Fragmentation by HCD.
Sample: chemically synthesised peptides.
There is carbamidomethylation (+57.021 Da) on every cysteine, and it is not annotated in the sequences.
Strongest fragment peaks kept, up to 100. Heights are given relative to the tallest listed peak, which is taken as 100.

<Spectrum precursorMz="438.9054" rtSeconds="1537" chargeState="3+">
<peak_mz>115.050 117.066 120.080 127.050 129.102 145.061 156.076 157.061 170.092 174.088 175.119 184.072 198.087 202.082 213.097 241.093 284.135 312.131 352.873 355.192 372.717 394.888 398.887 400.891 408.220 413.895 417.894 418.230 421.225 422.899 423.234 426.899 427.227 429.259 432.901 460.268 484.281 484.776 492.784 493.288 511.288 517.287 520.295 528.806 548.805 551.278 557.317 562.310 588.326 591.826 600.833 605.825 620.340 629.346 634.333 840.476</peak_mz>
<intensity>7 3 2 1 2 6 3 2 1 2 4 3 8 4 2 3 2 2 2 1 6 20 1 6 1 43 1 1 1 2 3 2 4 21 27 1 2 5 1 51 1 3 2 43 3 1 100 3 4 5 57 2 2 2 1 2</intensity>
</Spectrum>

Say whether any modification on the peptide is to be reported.
No, none.

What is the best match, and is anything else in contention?
GGSGAQLRAGWVR
Probability: 0.99

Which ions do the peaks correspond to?
y1 (175.12) | y3 (460.27) | y4 (517.29) | y5 (588.33) | y6^2 (372.72) | y7^2 (429.26) | y8^2 (493.29) | y9^2 (528.81) | y10^2 (557.32) | y11^2 (600.83) | y11^3 (400.89) | y12^2 (629.35) | b2 (115.05) | b3 (202.08) | y7-17 (840.48) | y8-17^2 (484.78) | y9-17^2 (520.30) | y10-17^2 (548.81) | y11-18^2 (591.83) | y12-18^2 (620.34) | b3-18 (184.07) | b4-18 (241.09) | b5-18 (312.13) | b8-18^2 (355.19) | a3 (174.09) | precursor-18^3 (432.90) | internal GS-28 (117.07) | internal GS-18 (127.05) | internal GS (145.06)